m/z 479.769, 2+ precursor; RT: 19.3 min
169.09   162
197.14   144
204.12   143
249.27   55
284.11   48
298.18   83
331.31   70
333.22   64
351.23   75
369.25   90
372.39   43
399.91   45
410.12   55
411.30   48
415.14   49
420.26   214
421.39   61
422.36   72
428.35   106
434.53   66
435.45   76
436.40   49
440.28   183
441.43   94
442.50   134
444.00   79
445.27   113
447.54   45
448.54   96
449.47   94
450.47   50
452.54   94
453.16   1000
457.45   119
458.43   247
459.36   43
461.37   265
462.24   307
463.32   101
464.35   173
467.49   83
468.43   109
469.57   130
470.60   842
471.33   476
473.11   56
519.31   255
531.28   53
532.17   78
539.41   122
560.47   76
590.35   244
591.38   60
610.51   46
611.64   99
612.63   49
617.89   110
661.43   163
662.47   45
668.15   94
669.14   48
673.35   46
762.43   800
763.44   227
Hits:
#1 PVTAAVSTGR - high
Monoisotopic mass: 957.5243 Da | Share of listed intensity explained: 42% | Cleavages seen: 6 of 9 | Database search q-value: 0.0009 | Protein: Type 1 encapsulin shell protein (enc, I6WZG6) | Position in protein: 45-54 | Protein's organism: Mycobacterium tuberculosis | Specificity: one end was not made by the enzyme
Matched peaks: a2+ (169.09) | b2+ (197.14) | b3+ (298.18) | y7++ (331.31) | y3+ (333.22) | b4-H2O+ (351.23) | b4+ (369.25) | y4+ (420.26) | y4+ iso1 (421.39) | b5+ (440.28) | parent-H2O++ (470.60) | y5+ (519.31) | b6+ (539.41) | y6+ (590.35) | y6+ iso1 (591.38) | y7+ (661.43) | y7+ iso1 (662.47) | y8+ (762.43) | y8+ iso1 (763.44)

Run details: Organism of origin: Mycobacterium tuberculosis variant bovis BCG. Sample conditions: strain: BCG; material: membrane vesicles; extract: SDS-PAGE in-gel tryptic digest. The proteins underwent trypsin digestion. Instrument for these spectra: LTQ Orbitrap Velos Pro. Fragments were measured at unit resolution, so match them within 0.5 m/z.